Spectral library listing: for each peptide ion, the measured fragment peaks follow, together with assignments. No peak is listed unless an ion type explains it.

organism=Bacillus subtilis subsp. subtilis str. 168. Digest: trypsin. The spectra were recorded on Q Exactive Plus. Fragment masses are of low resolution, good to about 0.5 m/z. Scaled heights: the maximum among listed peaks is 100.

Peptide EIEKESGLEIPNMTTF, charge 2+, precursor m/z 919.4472
629.27[2] = b5
692.40[4] = y6-H2O
710.36[86] = y6
716.40[5] = b6
745.42[7] = a7
773.41[5] = b7
823.58[21] = y7
868.26[6] = b8-H2O
886.38[17] = b8
952.28[7] = y8
997.39[8] = b9-H2O
1015.44[23] = b9
1110.45[26] = b10-H2O
1122.41[7] = y10
1128.58[100] = b10
1339.69[2] = b12
1449.52[2] = y13-NH3
1470.65[4] = b13
1571.66[3] = b14
Est. probability: 0.99

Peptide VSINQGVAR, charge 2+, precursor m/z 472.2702
175.15[5] = y1
187.06[7] = b2
246.15[28] = y2
345.27[8] = y3
379.25[41] = y7^2
402.28[81] = y4
413.96[16] = y8-H2O^2
422.72[19] = y8^2
524.34[4] = b5-H2O
525.28[10] = b5-NH3
530.39[24] = y5
531.45[7] = y5 13C
542.37[7] = b5
582.33[3] = b6-NH3
627.34[5] = y6-NH3
644.37[100] = y6
645.44[23] = y6 13C
681.29[15] = b7-NH3
752.44[6] = b8-NH3
757.49[53] = y7
758.50[13] = y7 13C
844.54[15] = y8
845.63[3] = y8 13C
Est. probability: 0.99

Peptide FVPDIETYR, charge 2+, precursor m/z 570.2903
219.12[6] = a2
247.00[10] = b2
447.20[100] = y7^2
681.45[2] = y5
796.34[2] = y6
893.49[62] = y7
894.55[6] = y7 13C
Est. probability: 0.99